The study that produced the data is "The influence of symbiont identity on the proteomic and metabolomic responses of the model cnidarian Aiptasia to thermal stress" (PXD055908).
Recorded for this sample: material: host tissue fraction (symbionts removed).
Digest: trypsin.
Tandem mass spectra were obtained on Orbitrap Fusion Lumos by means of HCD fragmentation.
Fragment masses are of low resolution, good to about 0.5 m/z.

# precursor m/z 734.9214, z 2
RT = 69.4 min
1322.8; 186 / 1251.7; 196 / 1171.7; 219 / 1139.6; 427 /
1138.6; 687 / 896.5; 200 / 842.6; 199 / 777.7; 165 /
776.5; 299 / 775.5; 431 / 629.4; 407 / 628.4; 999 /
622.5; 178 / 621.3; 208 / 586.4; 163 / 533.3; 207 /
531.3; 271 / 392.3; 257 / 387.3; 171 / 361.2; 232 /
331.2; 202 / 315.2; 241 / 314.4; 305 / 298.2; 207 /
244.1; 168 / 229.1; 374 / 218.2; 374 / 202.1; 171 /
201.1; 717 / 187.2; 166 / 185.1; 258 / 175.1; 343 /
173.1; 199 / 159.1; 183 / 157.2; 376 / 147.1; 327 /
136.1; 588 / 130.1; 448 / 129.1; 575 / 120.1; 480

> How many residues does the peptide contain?
13 residues in total.

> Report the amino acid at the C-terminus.
Residue: lysine (K).

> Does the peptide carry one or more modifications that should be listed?
Yes, the peptide has acetylation on the N-terminus.

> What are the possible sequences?
[Acetyl]-AAIDVDRLIEIAK
Match probability: 0.99

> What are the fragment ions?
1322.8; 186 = b12 / 1251.7; 196 = b11 / 1171.7; 219 = y10 / 1139.6; 427 = b10 M+1 /
1138.6; 687 = b10 / 896.5; 200 = b8 / 842.6; 199 = y7 / 777.7; 165 = n/a /
776.5; 299 = n/a / 775.5; 431 = n/a / 629.4; 407 = n/a / 628.4; 999 = n/a /
622.5; 178 = n/a / 621.3; 208 = n/a / 586.4; 163 = y10^2 / 533.3; 207 = n/a /
531.3; 271 = n/a / 392.3; 257 = b7^2 / 387.3; 171 = n/a / 361.2; 232 = n/a /
331.2; 202 = y3 / 315.2; 241 = n/a / 314.4; 305 = n/a / 298.2; 207 = b3 /
244.1; 168 = n/a / 229.1; 374 = n/a / 218.2; 374 = y2 / 202.1; 171 = n/a /
201.1; 717 = y2-17 / 187.2; 166 = n/a / 185.1; 258 = b2 / 175.1; 343 = n/a /
173.1; 199 = n/a / 159.1; 183 = n/a / 157.2; 376 = a2 / 147.1; 327 = y1 /
136.1; 588 = n/a / 130.1; 448 = n/a / 129.1; 575 = y1-18 / 120.1; 480 = n/a